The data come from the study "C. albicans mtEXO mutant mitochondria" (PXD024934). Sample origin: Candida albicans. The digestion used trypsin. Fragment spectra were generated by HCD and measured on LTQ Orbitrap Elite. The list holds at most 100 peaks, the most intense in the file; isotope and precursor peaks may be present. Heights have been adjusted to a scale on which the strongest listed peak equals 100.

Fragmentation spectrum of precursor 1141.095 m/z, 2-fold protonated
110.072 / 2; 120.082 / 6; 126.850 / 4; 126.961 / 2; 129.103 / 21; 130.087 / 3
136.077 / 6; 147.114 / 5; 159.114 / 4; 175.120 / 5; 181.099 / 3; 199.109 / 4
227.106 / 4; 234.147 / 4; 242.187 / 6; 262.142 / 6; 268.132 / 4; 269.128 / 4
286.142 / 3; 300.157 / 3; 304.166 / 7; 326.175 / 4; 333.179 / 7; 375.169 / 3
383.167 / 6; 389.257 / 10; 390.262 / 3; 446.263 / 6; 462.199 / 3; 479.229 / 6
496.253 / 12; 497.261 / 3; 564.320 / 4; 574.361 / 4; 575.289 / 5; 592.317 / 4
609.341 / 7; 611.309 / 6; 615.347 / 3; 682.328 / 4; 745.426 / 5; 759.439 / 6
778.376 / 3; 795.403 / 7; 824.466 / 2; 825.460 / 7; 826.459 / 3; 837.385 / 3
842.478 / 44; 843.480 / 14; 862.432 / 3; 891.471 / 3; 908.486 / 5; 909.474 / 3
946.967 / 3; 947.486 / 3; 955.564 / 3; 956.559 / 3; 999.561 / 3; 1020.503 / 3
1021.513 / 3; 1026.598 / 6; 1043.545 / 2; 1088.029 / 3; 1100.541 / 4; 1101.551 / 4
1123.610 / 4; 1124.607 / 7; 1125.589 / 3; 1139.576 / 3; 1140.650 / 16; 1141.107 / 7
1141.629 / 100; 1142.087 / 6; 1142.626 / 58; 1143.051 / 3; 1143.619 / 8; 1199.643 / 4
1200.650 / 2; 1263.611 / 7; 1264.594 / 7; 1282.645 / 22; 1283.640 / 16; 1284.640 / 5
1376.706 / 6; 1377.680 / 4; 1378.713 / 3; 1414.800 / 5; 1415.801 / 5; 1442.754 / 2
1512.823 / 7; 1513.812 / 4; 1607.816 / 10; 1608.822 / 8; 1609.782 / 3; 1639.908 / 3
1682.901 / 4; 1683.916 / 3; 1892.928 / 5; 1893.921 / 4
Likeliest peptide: LKFPTSPEVPNYYGEILADK
Reliability: confident
Mods: none; Chemical formula: C107H161N23O32; Theoretical neutral mass: 2280.1678 Da; Intensity explained: 28%; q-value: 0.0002; Stretches of unproven order: L1-K2, P4-S6, P7-V9, P10-Y12, G14-I16
Fragment ions:
120.082: imm(F)
129.103: y1-H2O
130.087: y1-NH3
136.077: imm(Y)
147.114: y1
242.187: b2
262.142: y2
268.132: int PTS-H2O
286.142: int PTS
300.157: int GEI
326.175: int PEV
333.179: y3
375.169: int PNY
389.257: b3
390.262: b3 iso1
446.263: y4
611.309: int PTSPEV
745.426: y7
795.403: y14-H2O^2
908.486: y8
909.474: b16-H2O^2
946.967: y17^2
999.561: b9
1020.503: y18^2
1282.645: y11
1283.640: y11 iso1
1284.640: y11 iso2
1607.816: y14
1608.822: y14 iso1
1892.928: y17
1893.921: y17 iso1